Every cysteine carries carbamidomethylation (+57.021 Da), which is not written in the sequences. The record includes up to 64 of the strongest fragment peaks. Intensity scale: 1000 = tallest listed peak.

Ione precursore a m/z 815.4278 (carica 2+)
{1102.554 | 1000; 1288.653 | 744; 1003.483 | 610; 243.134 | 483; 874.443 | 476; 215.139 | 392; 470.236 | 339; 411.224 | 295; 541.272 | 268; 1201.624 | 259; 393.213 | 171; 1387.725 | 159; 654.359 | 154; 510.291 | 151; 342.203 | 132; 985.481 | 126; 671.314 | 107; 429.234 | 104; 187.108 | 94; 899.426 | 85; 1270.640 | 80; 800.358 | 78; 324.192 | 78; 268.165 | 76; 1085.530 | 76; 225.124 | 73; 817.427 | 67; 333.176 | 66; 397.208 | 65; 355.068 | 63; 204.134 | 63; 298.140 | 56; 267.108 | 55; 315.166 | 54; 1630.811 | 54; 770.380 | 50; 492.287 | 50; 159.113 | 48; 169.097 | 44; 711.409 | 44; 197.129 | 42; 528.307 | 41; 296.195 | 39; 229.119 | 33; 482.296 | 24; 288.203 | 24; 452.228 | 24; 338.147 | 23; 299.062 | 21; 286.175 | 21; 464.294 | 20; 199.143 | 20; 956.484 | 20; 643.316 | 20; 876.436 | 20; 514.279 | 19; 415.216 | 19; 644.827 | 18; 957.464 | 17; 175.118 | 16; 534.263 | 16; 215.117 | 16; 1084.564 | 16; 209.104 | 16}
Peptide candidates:
1. ELVSVVEGYLAHEGK	99%
Chemical formula: C73H116N18O24; Monoisotopic mass: 1628.8410 Da; Precursor mass error: +0.0 ppm; Share of listed intensity explained: 84%; Cleavages seen: 12 of 14; Protein: LOW QUALITY PROTEIN: nuclear pore complex protein Nup205 (LOC113493667, A0A7E5VGK5); Species: Trichoplusia ni; Order not fixed by the main ion series: E1-L2, G14-K15
Interpreted peaks:
{1102.554 | 1000 (y10); 1288.653 | 744 (y12); 1003.483 | 610 (y9); 243.134 | 483 (b2); 874.443 | 476 (y8); 215.139 | 392 (a2); 470.236 | 339 (y4); 411.224 | 295 (b4-18); 541.272 | 268 (y5); 1201.624 | 259 (y11); 393.213 | 171 (?); 1387.725 | 159 (y13); 654.359 | 154 (y6); 510.291 | 151 (b5-18); 342.203 | 132 (b3); 985.481 | 126 (y9-18); 671.314 | 107 (?); 429.234 | 104 (b4); 187.108 | 94 (y2-17); 899.426 | 85 (?); 1270.640 | 80 (y12-18); 800.358 | 78 (?); 324.192 | 78 (b3-18); 268.165 | 76 (int VSV-18); 1085.530 | 76 (y10-17); 225.124 | 73 (b2-18); 817.427 | 67 (y7); 333.176 | 66 (y3); 397.208 | 65 (?); 355.068 | 63 (?); 204.134 | 63 (y2); 298.140 | 56 (?); 267.108 | 55 (int HE); 315.166 | 54 (y3-18); 1630.811 | 54 (?); 770.380 | 50 (?); 492.287 | 50 (?); 159.113 | 48 (?); 169.097 | 44 (?); 711.409 | 44 (?); 197.129 | 42 (?); 528.307 | 41 (b5); 296.195 | 39 (?); 229.119 | 33 (int VE); 482.296 | 24 (?); 288.203 | 24 (?); 452.228 | 24 (y4-18); 338.147 | 23 (int AHE); 299.062 | 21 (?); 286.175 | 21 (int VSV); 464.294 | 20 (?); 199.143 | 20 (int VV); 956.484 | 20 (?); 643.316 | 20 (?); 876.436 | 20 (?); 514.279 | 19 (?); 415.216 | 19 (int SVVE); 644.827 | 18 (y12^2); 957.464 | 17 (?); 175.118 | 16 (?); 534.263 | 16 (?); 215.117 | 16 (?); 1084.564 | 16 (?); 209.104 | 16 (int AH)}

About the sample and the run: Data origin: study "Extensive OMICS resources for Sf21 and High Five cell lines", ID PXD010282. Organisms in this study: Spodoptera frugiperda and Trichoplusia ni. Recorded for this sample: strain: High Five; material: cells; extract: tryptic peptides, high pH reversed-phase prefractionated; method: MaxQuant Andromeda peak list, HCD FTMS. For digestion, trypsin was used. Fragment m/z values are singly charged equivalents where a charge could be assigned, and as recorded otherwise.